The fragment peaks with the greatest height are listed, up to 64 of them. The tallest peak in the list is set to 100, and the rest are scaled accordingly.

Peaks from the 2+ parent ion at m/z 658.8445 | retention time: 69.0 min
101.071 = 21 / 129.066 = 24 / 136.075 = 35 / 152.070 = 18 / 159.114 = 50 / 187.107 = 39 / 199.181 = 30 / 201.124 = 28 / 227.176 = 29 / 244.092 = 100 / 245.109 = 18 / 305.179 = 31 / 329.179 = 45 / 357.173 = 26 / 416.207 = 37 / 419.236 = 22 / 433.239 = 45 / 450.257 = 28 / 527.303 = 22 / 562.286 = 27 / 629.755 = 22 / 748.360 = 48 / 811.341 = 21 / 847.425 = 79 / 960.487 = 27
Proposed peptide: GADLLVWEQGTK - 99%
PTMs: none; Theoretical neutral mass: 1315.6772 Da; Error: -2.1 ppm; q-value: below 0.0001; Taxon: Streptococcus pneumoniae; Residues whose order the peaks leave open: G1-A2, G10-K12
Annotation: 101.071 a_2+; 129.066 b_2+; 199.181 int. LL-CO; 227.176 int. LL; 244.092 b_3+; 305.179 y_3+; 329.179 a_4+; 357.173 b_4+; 416.207 y_4-NH3+; 433.239 y_4+; 562.286 y_5+; 748.360 y_6+; 847.425 y_7+

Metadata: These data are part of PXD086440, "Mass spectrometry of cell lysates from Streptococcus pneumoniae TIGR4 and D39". Species listed for the study: Streptococcus pneumoniae TIGR4 and Streptococcus pneumoniae D39. The enzyme used for digestion was trypsin. Instrument: Q Exactive HF.